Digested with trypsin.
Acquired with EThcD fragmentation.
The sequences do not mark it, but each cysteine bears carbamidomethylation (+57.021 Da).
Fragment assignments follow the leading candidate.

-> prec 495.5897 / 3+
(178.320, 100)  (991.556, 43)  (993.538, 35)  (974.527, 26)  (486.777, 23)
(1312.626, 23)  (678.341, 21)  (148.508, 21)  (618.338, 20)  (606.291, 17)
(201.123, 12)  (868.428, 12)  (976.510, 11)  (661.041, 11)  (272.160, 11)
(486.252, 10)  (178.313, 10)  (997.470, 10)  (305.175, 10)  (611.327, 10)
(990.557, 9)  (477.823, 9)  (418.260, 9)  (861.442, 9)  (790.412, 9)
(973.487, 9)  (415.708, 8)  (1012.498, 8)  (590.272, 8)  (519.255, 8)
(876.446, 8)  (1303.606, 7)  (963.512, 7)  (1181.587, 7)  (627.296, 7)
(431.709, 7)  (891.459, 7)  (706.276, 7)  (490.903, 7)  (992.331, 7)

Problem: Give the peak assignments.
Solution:
z5: 611.327
z8: 868.428
z9: 997.470
z11: 1181.587
z12: 1312.626
c2: 305.175
c3: 418.260
c5: 618.338
c9: 1012.498
c12++: 678.341

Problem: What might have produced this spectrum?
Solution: RMLAEAADHLTEK (99%)

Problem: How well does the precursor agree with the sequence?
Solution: The error is +1.3 ppm relative to the theoretical m/z of 495.5890.

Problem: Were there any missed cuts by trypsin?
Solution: 1; cleavage was missed after R1.

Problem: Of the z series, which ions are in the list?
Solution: z5, z8, z9, z11 and z12.

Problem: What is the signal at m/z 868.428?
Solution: m/z 868.428 = z8; the last 8 residues (AADHLTEK), charge 1+.